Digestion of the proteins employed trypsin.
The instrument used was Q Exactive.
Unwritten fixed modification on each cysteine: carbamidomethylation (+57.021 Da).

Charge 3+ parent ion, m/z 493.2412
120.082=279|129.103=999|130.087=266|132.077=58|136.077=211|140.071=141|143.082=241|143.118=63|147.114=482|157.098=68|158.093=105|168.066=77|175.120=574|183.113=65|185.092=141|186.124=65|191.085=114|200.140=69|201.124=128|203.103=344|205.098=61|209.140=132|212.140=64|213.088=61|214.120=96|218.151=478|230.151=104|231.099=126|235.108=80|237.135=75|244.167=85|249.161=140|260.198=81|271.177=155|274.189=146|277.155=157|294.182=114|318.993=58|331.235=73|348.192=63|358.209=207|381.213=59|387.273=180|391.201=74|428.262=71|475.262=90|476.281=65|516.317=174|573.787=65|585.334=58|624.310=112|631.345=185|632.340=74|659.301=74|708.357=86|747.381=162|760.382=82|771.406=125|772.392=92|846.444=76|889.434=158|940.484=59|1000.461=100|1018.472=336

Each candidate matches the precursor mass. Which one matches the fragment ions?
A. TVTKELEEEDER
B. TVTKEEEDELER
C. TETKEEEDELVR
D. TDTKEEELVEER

Answer: C

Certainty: 0.99
What each peak is:
158.093: y_1-NH3
175.120: y_1
203.103: a_2
213.088: b_2-H2O
231.099: b_2
274.189: y_2
387.273: y_3
516.317: y_4
573.787: y_9^2
624.310: y_10^2
631.345: y_5
760.382: y_6
889.434: y_7
1000.461: y_8-H2O
1018.472: y_8